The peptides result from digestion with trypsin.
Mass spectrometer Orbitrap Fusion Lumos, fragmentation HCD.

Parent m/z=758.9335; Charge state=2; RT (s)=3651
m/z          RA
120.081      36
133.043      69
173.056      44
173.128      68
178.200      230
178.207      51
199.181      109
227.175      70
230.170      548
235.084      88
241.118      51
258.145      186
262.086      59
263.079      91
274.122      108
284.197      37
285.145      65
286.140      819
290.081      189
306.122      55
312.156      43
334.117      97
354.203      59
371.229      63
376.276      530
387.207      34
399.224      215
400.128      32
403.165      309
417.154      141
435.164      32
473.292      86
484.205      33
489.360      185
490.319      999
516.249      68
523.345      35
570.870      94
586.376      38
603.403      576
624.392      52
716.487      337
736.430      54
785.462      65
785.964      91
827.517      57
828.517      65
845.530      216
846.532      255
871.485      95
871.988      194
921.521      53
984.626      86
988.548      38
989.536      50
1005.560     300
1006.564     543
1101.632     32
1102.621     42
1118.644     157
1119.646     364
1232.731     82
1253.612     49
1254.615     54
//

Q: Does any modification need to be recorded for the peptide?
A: Yes, report carbamidomethylation on C6 and a TMT 6/10/11-plex tag on K11.

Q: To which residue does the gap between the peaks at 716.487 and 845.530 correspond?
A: Measured gap 129.043 versus residue mass 129.043: a match to glutamate (E).

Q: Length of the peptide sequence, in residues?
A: 11 amino acid residues.

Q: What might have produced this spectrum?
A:
- DGIILC[+57.0215]ELINK[+229.1629] (99%)

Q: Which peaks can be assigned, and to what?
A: imm. C(cam) 133.043 | b2 173.056 | internal II-CO 199.181 | internal II 227.175 | intact tag 230.170 | a3 258.145 | internal C[+57.0215]E-CO 262.086 | internal LC[+57.0215] 274.122 | internal GII 284.197 | b3 286.140 | internal C[+57.0215]E 290.081 | a4 371.229 | y1 376.276 | internal ILC[+57.0215] 387.207 | b4 399.224 | internal LC[+57.0215]E 403.165 | y2-NH3 473.292 | y2 490.319 | internal ILC[+57.0215]E 516.249 | y3-NH3 586.376 | y3 603.403 | y4 716.487 | y5-H2O 827.517 | y5 845.530 | y6 1005.560 | y7 1118.644

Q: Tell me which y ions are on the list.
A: y1, y2, y3, y4, y5, y6 and y7.

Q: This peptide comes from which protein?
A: Calponin-3 (Cnn3, Q9DAW9), residues 54 to 64.